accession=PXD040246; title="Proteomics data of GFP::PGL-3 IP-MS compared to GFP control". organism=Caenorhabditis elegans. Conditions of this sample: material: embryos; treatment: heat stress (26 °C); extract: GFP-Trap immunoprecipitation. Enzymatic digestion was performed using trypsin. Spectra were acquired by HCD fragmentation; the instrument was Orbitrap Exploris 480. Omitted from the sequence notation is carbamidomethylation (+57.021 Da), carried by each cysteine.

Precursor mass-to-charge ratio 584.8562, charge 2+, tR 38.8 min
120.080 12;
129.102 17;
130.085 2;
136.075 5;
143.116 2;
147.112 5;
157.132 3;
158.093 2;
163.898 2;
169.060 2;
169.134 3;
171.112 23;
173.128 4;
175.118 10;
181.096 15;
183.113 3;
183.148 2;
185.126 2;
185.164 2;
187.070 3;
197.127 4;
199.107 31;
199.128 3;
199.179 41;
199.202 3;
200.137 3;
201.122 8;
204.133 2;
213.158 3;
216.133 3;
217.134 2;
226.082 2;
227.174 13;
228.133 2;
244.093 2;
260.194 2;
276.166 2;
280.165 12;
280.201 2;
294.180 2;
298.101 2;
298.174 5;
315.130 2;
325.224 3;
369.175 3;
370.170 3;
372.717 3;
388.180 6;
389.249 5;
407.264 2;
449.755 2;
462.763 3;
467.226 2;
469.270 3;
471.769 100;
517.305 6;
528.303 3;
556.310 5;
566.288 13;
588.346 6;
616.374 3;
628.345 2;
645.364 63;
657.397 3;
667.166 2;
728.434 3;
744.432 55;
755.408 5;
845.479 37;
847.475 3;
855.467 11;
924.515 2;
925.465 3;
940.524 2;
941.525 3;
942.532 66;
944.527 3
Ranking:
1. LLPTVGAQLTR (prob. 0.99)
Elemental formula: C52H93N15O15
Calculated monoisotopic mass: 1167.6976 Da
Precursor mass error: +0.2 ppm
Bond coverage: 9 of 10
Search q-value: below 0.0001
Observed mass: 1167.698 Da
Peak annotations:
  175.118 y1
  276.166 y2
  389.249 y3
  517.305 y4
  588.346 y5
  645.364 y6
  744.432 y7
  372.717 y7^2+
  845.479 y8
  942.532 y9
  471.769 y9^2+
  227.174 b2
  158.093 y1-NH3
  924.515 y9-H2O
  462.763 y9-H2O^2+
  407.264 b4-H2O
  199.179 a2
  171.112 internal PT-CO
  173.128 internal TV-CO
  181.096 internal PT-H2O
  183.113 internal TV-H2O
  199.107 internal PT
  201.122 internal TV
  228.133 internal VGA
  280.165 internal PTV-H2O
  298.174 internal PTV